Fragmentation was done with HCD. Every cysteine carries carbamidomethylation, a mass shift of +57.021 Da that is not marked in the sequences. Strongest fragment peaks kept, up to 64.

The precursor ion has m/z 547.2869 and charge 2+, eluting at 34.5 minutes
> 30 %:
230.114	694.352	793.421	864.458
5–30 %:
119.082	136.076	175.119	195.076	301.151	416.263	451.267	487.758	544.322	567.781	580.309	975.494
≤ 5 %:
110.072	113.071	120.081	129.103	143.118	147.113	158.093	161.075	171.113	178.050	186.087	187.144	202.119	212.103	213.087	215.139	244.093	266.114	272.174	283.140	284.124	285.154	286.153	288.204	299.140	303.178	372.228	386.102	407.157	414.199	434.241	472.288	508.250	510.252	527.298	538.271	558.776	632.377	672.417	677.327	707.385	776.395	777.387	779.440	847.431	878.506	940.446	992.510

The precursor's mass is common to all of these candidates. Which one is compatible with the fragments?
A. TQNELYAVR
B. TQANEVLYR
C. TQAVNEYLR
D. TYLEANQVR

TQAVNEYLR, option C. Matched b and y fragment ions: 4 for A, 7 for B, 10 for C and 2 for D.

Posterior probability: 99%
Ion assignments: 136.076: imm. Y, 143.118: int(AV-CO), 158.093: y1-NH3, 171.113: int(AV), 175.119: y1, 202.119: a2, 212.103: b2-H2O, 213.087: b2-NH3, 230.114: b2, 244.093: int(NE), 283.140: b3-H2O, 284.124: b3-NH3, 285.154: int(AVN), 288.204: y2, 301.151: b3, 407.157: int(NEY), 414.199: int(AVNE), 434.241: y3-NH3, 451.267: y3, 487.758: y8-H2O 2+, 580.309: y4, 677.327: y5-NH3, 694.352: y5, 776.395: y6-NH3, 793.421: y6, 847.431: y7-NH3, 864.458: y7, 975.494: y8-NH3, 992.510: y8